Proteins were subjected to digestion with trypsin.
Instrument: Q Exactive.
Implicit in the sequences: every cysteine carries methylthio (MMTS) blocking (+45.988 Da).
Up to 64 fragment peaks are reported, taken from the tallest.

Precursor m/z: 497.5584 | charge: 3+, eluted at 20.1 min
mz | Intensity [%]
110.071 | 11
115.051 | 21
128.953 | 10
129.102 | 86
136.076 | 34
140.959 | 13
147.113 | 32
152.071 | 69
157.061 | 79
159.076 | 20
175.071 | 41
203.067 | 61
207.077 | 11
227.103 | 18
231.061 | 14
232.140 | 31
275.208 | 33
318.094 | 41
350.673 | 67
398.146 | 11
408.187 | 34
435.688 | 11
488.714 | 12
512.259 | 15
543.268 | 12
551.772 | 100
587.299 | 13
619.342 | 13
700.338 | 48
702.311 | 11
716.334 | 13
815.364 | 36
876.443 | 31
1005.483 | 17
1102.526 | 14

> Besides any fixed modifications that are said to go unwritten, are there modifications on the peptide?
No modification to report.

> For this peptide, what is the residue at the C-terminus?
Lysine, i.e. K.

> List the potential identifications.
* SDDAPEEQNTEKK | almost certain

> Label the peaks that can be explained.
129.10 → y1-H2O
147.11 → y1
175.07 → a2
203.07 → b2
275.21 → y2
318.09 → b3
551.77 → y9++
587.30 → y10++
619.34 → y5
702.31 → y12++
876.44 → y7
1005.48 → y8
1102.53 → y9